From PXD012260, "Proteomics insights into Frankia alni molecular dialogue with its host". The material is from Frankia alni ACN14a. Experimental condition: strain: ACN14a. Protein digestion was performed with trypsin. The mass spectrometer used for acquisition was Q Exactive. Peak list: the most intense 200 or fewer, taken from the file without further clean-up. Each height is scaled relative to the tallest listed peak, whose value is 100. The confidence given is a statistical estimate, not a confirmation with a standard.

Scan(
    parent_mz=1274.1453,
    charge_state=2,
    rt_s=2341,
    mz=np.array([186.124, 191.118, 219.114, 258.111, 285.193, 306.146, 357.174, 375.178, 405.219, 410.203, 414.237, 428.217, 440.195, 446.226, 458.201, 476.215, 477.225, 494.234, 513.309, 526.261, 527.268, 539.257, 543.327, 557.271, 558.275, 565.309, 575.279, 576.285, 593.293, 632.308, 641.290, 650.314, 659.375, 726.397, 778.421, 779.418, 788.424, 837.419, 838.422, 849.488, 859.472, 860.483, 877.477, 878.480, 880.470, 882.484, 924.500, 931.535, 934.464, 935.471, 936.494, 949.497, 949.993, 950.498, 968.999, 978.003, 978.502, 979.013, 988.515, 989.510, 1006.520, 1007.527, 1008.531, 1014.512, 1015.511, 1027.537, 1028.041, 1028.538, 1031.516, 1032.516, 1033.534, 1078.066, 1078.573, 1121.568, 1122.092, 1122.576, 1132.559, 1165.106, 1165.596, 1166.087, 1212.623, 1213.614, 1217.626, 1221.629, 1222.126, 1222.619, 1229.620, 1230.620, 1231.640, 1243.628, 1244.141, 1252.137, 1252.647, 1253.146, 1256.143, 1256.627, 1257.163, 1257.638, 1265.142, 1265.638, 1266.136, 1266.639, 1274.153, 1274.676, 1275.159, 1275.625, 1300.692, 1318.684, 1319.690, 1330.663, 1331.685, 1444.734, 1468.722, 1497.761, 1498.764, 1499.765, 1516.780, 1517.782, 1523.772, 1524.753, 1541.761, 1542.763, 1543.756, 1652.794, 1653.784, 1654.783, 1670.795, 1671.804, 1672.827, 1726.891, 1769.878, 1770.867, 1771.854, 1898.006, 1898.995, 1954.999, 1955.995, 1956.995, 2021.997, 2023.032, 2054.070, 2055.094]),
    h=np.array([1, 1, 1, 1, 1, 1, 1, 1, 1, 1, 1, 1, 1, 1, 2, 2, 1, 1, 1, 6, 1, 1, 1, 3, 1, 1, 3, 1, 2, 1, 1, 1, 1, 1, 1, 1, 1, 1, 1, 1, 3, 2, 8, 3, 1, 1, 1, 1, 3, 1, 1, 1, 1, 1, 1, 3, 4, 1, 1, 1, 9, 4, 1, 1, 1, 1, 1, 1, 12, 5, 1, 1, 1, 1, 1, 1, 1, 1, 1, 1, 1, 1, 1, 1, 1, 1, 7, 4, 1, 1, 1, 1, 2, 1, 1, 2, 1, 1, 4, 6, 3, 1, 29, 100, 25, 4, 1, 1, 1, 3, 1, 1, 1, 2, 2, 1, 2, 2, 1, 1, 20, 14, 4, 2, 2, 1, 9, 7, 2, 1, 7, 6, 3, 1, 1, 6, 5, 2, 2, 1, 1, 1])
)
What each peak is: 186.124 int. GK; 191.118 a2; 219.114 b2; 285.193 int. VGK; 306.146 b3; 410.203 int. PNTP; 414.237 int. GKVE; 476.215 b5-H2O; 494.234 b5; 526.261 y4; 527.268 y4 iso1; 565.309 int. PPVDR; 575.279 b6-H2O; 576.285 b6-H2O iso1; 593.293 b6; 632.308 b7-H2O; 641.290 y5; 650.314 b7; 778.421 b8; 779.418 b8 iso1; 837.419 y7; 838.422 y7 iso1; 849.488 a9; 859.472 b9-H2O; 877.477 b9; 878.480 b9 iso1; 934.464 y8; 935.471 y8 iso1; 949.497 y17^2; 949.993 y17^2 iso1; 950.498 y17^2 iso2; 968.999 y18-H2O^2; 978.003 y18^2; 978.502 y18^2 iso1; 988.515 b10-H2O; 989.510 b10-H2O iso1; 1006.520 b10; 1007.527 b10 iso1; 1008.531 b10 iso2; 1014.512 y9-NH3; 1015.511 y9-NH3 iso1; 1027.537 y19^2; 1028.041 y19^2 iso1; 1028.538 y19^2 iso2; 1031.516 y9; 1032.516 y9 iso1; 1078.066 y20^2; 1121.568 y21^2; 1132.559 y10; 1165.106 y22^2; 1212.623 b23-H2O^2; 1217.626 b12; 1221.629 b23^2; 1222.126 b23^2 iso1; 1222.619 b23^2 iso2; 1229.620 y11; 1230.620 y11 iso1; 1265.142 precursor-H2O^2; 1265.638 precursor-H2O^2 iso1; 1266.136 precursor-H2O^2 iso2; 1266.639 precursor-H2O^2 iso3; 1318.684 b13; 1319.690 b13 iso1; 1330.663 y12; 1444.734 y13; 1516.780 b15; 1517.782 b15 iso1; 1523.772 y14-H2O; 1524.753 y14-NH3; 1541.761 y14; 1542.763 y14 iso1; 1543.756 y14 iso2; 1652.794 y15-H2O; 1653.784 y15-H2O iso1; 1654.783 y15-H2O iso2; 1670.795 y15; 1671.804 y15 iso1; 1769.878 y16; 1770.867 y16 iso1; 1898.006 y17; 1898.995 y17 iso1; 1954.999 y18; 1955.995 y18 iso1; 1956.995 y18 iso2; 2021.997 b20; 2054.070 y19
Suggested sequence: AFSSTVGKVEPNTPTPPPVDRYTS
Probability correct: 0.99
Modified residues: none
Molecular formula: C113H175N29O38
Monoisotopic mass: 2546.2653 Da
Backbone bonds with an ion: 19 of 23
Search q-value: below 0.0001
From protein: Glutamate binding protein of ABC transporter system (FRAAL5714, Q0RDX0)
Location: 307-330
Residues whose order the peaks leave open: A1-F2, P18-V19, R21-T23